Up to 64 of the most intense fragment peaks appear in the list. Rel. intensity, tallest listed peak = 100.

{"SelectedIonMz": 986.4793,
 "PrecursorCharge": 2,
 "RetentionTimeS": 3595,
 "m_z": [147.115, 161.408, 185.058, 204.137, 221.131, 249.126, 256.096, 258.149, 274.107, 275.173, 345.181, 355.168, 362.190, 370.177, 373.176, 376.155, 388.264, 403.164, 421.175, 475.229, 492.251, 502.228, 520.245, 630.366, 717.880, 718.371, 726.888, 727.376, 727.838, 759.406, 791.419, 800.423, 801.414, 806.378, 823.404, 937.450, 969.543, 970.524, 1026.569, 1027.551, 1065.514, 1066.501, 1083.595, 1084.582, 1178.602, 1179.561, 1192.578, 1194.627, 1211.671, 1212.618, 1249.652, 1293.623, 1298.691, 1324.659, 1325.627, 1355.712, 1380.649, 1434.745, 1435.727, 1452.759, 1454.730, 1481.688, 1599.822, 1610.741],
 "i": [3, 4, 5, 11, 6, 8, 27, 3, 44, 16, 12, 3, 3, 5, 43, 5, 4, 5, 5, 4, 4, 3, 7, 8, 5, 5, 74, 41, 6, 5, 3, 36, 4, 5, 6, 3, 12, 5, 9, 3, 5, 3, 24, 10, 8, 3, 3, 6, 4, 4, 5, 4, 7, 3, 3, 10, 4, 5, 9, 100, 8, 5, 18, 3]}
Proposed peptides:
- TFLETSTDTAVTNEWEK (fairly confident)
Molecular formula: C86H130N20O33; Monoisotopic mass: 1970.9109 Da; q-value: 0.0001; Source protein: Band 4.1-like protein 3 (EPB41L3, Q9Y2J2); Residues: 741-757; Measured neutral mass: 1970.944 Da
Fragment ions:
147.115 → y1 +K
806.378 → y6
1192.578 → y10
1293.623 → y11 +T
1380.649 → y12 +S
1481.688 → y13 +T
1610.741 → y14 +E
249.126 → b2 +TF
258.149 → y2-H2O
221.131 → a2

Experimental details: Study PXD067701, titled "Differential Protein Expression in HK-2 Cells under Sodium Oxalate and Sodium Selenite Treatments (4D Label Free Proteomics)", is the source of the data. The sample is from Homo sapiens. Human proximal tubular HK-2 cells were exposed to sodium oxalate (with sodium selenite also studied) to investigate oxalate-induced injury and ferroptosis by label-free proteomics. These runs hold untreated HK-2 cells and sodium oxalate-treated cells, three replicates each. The sample: strain: HK-2; material: cells; treatment: sodium oxalate. The protease used was trypsin. Acquisition: HCD on Q Exactive.